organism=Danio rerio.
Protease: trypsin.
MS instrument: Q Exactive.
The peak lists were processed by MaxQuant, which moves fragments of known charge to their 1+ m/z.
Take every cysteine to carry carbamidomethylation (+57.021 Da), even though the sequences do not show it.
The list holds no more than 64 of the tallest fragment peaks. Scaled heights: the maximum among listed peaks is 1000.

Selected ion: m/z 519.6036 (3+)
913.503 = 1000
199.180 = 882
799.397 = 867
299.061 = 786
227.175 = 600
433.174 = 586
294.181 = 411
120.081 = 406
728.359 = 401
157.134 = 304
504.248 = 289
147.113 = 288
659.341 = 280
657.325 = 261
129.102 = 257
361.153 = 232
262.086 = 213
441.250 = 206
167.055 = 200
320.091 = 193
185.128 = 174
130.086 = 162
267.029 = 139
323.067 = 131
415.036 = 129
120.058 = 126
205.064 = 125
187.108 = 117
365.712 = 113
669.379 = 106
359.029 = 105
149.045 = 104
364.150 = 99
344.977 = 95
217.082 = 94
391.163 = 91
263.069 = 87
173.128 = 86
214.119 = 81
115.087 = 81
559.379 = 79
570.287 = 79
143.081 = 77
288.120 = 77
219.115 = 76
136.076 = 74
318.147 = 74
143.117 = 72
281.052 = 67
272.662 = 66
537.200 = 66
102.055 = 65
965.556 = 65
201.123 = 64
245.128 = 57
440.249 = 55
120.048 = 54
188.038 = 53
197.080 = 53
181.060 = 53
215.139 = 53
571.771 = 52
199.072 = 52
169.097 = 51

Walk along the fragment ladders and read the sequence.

The precursor, m/z 519.6036 with charge state 3+, has neutral mass 1555.789 Da.

Reading from the C-terminal end, the y series starts at water plus a proton (19.018):
y1 147.113: +128.095 = K
y2 294.181: +147.068 = F
y3 441.250: +147.069 = F
y4 570.287: +129.037 = E
y5 657.325: +87.038 = S
y6 728.359: +71.034 = A
y7 799.397: +71.038 = A
Last y ion to whole peptide (MH+): 757.40 = an unresolved gap

Starting from a proton (1.007), the b series reads from the N-terminus:
b2 227.175: +226.168 = maybe L/I + L/I
b? 659.341: +432.166 = an unresolved gap

Given the precursor mass, the b ion at 659.341 and the y ion at 799.397 break bonds that are 99.07 apart: V

Together the steps give <226.168><432.166>VAASEFFK, with each open stretch written as its mass.

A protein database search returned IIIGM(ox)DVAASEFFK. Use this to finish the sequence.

II accounts for the 226.168 gap (calc. 226.168).
IGM(ox)D accounts for the 432.166 gap (calc. 432.168).
Total: 1555.796 Da calculated, 1555.789 Da from the precursor.

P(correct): 99%
What each peak is: imm. E (102.06), imm. F (120.08), y(1)-H2O (129.10), y(1)-NH3 (130.09), y(1) (147.11), a(2) (199.18), b(2) (227.18), internal ASE (288.12), y(2) (294.18), internal IGM(ox) (318.15), internal GM(ox)D (320.09), internal SEF (364.15), internal IGM(ox)D (433.17), y(3) (441.25), y(4) (570.29), y(5) (657.33), b(6) (659.34), y(6) (728.36), y(7) (799.40)